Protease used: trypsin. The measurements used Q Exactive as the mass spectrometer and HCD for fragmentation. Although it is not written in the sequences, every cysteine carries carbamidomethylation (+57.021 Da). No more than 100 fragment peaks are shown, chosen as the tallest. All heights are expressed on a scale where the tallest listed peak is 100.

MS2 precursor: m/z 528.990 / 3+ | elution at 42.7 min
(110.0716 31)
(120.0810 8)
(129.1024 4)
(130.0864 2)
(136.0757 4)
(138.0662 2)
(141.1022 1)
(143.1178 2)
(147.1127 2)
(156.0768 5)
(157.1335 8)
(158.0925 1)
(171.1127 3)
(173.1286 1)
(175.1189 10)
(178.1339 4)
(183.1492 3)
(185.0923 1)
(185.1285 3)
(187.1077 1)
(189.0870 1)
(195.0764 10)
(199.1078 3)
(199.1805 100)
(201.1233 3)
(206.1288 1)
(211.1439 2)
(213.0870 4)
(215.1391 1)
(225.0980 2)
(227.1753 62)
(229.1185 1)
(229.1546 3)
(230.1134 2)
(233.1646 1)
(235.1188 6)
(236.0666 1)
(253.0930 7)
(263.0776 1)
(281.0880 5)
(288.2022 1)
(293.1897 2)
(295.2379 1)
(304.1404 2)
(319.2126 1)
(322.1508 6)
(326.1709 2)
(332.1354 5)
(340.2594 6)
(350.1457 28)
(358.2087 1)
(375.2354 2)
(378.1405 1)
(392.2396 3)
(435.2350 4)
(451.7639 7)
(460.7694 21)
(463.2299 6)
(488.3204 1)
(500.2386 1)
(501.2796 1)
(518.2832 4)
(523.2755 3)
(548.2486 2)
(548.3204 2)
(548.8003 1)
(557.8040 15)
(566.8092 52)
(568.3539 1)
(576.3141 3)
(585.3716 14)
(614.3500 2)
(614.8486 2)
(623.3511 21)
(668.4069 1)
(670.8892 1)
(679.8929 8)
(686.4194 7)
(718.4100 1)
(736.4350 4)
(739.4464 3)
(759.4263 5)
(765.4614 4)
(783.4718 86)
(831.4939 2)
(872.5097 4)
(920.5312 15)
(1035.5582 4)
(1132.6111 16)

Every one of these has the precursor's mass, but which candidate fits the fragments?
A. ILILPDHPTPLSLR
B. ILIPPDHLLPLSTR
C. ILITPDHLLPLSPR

Choice A, ILILPDHPTPLSLR. The b and y ions that match come to 20 for A, 7 for B and 6 for C.

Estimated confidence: confident, 99%
Peak labels: a2 (199.18); y7 (783.47); b2 (227.18); y10++ (566.81); imm H (110.07); int(PDH) (350.15); y8++ (460.77); y11++ (623.35); y10 (1132.61); y10-H2O++ (557.80); y8 (920.53); y5 (585.37); y1 (175.12); y12++ (679.89); y6 (686.42); y8-H2O++ (451.76); int(DH) (253.09); b3 (340.26); int(LPDH) (463.23); int(HP) (235.12); y9++ (518.28); y7-H2O (765.46); y13++ (736.44); y9 (1035.56); int(PD) (213.09); int(LP-CO) (183.15); int(PT) (199.11); y7++ (392.24); int(LS) (201.12); int(PT-CO) (171.11); int(LP) (211.14); y11-H2O++ isotope (614.85); int(LPD) (326.17); y11-H2O++ (614.35); int(PDHPT) (548.25); y3 (375.24); y5++ (293.19); int(DH-CO) (225.10); y6-H2O (668.41); int(PD-CO) (185.09); int(LS-CO) (173.13); y12-H2O++ (670.89); y1-NH3 (158.09); y2 (288.20); y4 (488.32); y3-NH3 (358.21)